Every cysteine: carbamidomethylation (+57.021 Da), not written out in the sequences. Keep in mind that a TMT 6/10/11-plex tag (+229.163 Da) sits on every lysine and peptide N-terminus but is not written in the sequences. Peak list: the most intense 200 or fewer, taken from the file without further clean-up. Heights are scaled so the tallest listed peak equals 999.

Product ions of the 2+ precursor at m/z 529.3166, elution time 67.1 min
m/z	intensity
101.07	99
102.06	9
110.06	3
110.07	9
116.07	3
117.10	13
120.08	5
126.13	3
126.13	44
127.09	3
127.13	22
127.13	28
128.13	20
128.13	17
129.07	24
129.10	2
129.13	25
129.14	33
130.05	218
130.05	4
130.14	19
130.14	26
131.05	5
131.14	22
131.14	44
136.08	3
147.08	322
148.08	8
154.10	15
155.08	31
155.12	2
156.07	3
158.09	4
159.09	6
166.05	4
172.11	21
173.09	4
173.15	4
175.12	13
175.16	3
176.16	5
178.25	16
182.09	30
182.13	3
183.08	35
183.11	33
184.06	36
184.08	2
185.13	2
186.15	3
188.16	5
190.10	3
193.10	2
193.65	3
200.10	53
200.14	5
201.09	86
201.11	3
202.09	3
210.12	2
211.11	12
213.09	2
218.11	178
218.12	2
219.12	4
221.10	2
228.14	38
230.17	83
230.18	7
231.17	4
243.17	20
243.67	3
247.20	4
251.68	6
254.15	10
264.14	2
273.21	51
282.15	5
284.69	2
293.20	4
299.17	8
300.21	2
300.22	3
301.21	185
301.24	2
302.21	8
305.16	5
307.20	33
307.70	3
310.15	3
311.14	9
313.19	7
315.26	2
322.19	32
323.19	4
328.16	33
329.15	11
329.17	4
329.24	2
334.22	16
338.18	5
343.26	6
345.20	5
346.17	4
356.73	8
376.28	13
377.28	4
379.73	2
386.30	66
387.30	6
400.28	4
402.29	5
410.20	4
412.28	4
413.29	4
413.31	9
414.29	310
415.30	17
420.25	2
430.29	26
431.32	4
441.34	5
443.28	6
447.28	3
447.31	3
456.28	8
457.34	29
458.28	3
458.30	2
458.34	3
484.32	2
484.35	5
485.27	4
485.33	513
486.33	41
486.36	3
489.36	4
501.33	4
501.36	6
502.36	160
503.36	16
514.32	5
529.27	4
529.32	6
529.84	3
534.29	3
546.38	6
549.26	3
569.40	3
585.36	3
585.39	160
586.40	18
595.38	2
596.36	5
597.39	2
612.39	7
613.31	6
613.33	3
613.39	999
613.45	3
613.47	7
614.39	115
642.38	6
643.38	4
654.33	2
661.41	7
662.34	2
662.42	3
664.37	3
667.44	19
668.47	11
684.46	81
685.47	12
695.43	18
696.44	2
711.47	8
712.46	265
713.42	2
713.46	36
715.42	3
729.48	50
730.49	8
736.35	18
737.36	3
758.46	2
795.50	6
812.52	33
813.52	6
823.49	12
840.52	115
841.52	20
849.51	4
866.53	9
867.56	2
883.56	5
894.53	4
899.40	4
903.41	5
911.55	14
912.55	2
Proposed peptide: AIAQVQAQ
Probability: 99%
Also possible: n/a
Modifications: only the fixed ones
Share of listed intensity explained: 77%
Backbone bonds with an ion: 7 of 7
Source protein: ATP synthase subunit b (atpF, Q24MN7)
Residues: 119-126
Peptide ends: one end was not made by the enzyme
Residues the ladder does not order: none
Interpreted peaks:
* 101.07 = Imm-Q
* 126.13 = reporter
* 126.13 = reporter
* 127.13 = reporter
* 127.13 = reporter
* 128.13 = reporter
* 128.13 = reporter
* 129.07 = y1-H2O
* 129.13 = reporter
* 129.14 = reporter
* 130.14 = reporter
* 130.14 = reporter
* 131.14 = reporter
* 131.14 = reporter
* 147.08 = y1
* 148.08 = y1+i
* 185.13 = int IA
* 200.10 = y2-H2O
* 200.14 = int QV-CO
* 201.09 = y2-NH3
* 201.11 = y2-H2O+i
* 202.09 = y2-NH3+i
* 218.11 = y2
* 219.12 = y2+i
* 228.14 = int QV
* 230.17 = intact tag
* 231.17 = intact tag+i
* 273.21 = a1
* 299.17 = int AQV
* 301.21 = b1
* 302.21 = b1+i
* 313.19 = int IAQ
* 328.16 = y3-H2O
* 329.15 = y3-NH3
* 329.17 = y3-H2O+i
* 346.17 = y3
* 386.30 = a2
* 387.30 = a2+i
* 414.29 = b2
* 415.30 = b2+i
* 457.34 = a3
* 458.34 = a3+i
* 485.33 = b3
* 486.33 = b3+i
* 585.39 = a4
* 586.40 = a4+i
* 595.38 = b4-H2O
* 596.36 = b4-NH3
* 613.39 = b4
* 614.39 = b4+i
* 684.46 = a5
* 685.47 = a5+i
* 695.43 = b5-NH3
* 696.44 = b5-NH3+i
* 712.46 = b5
* 713.46 = b5+i
* 812.52 = a6
* 813.52 = a6+i
* 823.49 = b6-NH3
* 840.52 = b6
* 841.52 = b6+i
* 883.56 = a7
* 894.53 = b7-NH3
* 911.55 = b7
* 912.55 = b7+i

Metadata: The sample was taken from Desulfitobacterium hafniense DCB-2. Sample conditions: strain: DCB-2; material: cells; extract: OFF-Gel peptide fraction; fraction: 04. Digestion of the proteins employed trypsin. The measurements used Orbitrap Fusion Lumos as the mass spectrometer and HCD for fragmentation.